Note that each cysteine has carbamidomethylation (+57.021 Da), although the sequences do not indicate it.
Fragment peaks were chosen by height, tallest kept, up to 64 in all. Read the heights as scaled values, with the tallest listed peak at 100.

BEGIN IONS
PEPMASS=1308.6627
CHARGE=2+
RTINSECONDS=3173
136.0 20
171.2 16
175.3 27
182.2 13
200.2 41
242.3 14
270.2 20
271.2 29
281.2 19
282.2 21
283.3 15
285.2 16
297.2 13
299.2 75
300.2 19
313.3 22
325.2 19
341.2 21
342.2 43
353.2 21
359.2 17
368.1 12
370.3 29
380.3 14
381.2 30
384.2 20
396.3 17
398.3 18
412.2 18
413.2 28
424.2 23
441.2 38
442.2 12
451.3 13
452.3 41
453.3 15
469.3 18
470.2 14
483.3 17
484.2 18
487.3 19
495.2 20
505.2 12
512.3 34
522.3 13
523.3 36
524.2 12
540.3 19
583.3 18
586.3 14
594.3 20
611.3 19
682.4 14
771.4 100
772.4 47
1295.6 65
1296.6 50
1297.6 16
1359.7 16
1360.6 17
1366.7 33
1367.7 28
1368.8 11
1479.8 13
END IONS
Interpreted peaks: y1 = 175.3; b2-H2O = 182.2; b2 = 200.2; y2-H2O = 270.2; a3 or y2-NH3 = 271.2; b3-H2O = 281.2; b3-NH3 = 282.2; b3 = 299.2; y3-H2O = 341.2; y3 = 359.2; a4 = 370.3; b4-H2O = 380.3; b4-NH3 = 381.2; b4 = 398.3; a5 = 441.2; b5-H2O = 451.3; b5-NH3 = 452.3; b5-NH3 M+1 = 453.3; b5 = 469.3; y4 = 487.3; a6 = 512.3; b6-H2O = 522.3; b6-NH3 = 523.3; b6-NH3 M+1 = 524.2; b6 = 540.3; a7 = 583.3; y5 = 586.3; b7-NH3 = 594.3; b7 = 611.3; b8 = 682.4; y7 = 771.4; y7 M+1 = 772.4; y13 = 1359.7; y13 M+1 = 1360.6
ID: QAVVAAAAGADFIAPSAAM[Oxidation]DGQVQAIR selected as M+1 (0.80); alternatively QAVVAAAAGADFIAPSAAM[Oxidation]DGQ[Deamidated]VQAIR (0.10)
Source protein: Delta-aminolevulinic acid dehydratase (hemB, P0ACB2); Location: 150-176; Precursor neutral mass: 2615.311 Da (M+1 peak)

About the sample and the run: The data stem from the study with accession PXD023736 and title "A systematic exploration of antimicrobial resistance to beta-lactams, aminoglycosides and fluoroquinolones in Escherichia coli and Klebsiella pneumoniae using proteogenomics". Biological source: Escherichia coli. Protease used: trypsin. Acquired on Orbitrap Fusion Lumos with HCD. Low-resolution MS/MS; allow 0.5 m/z on fragment masses.